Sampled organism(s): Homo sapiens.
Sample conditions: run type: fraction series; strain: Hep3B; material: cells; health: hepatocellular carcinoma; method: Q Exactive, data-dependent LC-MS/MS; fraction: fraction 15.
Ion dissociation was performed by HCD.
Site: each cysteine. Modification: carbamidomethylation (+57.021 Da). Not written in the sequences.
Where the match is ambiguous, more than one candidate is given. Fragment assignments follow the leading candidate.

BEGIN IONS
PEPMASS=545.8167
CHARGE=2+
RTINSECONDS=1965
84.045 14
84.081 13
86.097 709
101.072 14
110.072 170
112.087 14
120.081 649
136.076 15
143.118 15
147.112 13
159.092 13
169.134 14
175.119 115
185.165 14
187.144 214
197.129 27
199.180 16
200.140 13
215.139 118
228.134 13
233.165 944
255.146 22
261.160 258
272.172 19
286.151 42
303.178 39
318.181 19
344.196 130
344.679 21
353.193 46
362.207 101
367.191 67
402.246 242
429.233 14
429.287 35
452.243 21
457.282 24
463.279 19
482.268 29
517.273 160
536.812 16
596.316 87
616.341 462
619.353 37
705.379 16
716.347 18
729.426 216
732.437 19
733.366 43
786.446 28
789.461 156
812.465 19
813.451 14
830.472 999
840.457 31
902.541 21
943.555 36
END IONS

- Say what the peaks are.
  m/z 175.12: y1 +R
m/z 303.18: y2 +Q
m/z 402.25: y3 +V
m/z 517.27: y4 +D
m/z 616.34: y5 +V
m/z 729.43: y6 +I
m/z 830.47: y7 +T
m/z 943.56: y8 +I
m/z 261.16: b2 +FI
m/z 362.21: b3 +T
m/z 286.15: y2-NH3
m/z 812.47: y7-H2O
m/z 813.45: y7-NH3
m/z 463.28: y8-H2O++
m/z 344.20: b3-H2O
m/z 457.28: b4-H2O
m/z 233.17: a2
m/z 536.81: p-H2O++
m/z 187.14: internal-IT-CO
m/z 197.13: internal-IT-H2O
m/z 200.14: internal-VQ-CO
m/z 215.14: internal-IT
m/z 228.13: internal-VQ
m/z 429.23: internal-TIVD
m/z 84.05: imm Q-NH3
m/z 86.10: imm L/I
m/z 101.07: imm Q
m/z 112.09: imm R-NH3
m/z 120.08: imm F

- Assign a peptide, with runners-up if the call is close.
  {"FITIVDVQR": 0.99}